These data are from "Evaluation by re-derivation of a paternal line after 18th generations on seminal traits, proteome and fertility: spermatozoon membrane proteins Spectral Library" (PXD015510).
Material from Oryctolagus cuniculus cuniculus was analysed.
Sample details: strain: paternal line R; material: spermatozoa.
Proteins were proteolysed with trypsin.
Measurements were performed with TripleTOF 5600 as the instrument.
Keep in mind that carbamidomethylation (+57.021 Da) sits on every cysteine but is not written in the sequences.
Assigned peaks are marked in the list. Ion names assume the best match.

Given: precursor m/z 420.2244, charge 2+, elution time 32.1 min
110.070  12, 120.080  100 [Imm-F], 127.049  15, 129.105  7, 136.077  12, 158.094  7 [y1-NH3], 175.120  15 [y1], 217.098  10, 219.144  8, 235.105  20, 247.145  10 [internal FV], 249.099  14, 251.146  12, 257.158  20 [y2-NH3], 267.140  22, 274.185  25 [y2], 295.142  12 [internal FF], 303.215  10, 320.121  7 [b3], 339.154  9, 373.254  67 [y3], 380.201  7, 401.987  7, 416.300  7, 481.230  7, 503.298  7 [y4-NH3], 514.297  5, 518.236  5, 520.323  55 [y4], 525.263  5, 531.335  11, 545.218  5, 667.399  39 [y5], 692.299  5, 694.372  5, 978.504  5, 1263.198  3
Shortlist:
1) GDFFVVR (almost certain)
Mods: none
Molecular formula: C40H58N10O10
Error: +0.6 ppm
Share of listed intensity explained: 61%
Protein: Cilia- and flagella-associated protein 251 (CFAP251, G1SSU7)
Measured neutral mass: 838.434 Da
Residues the ladder does not order: G1-D2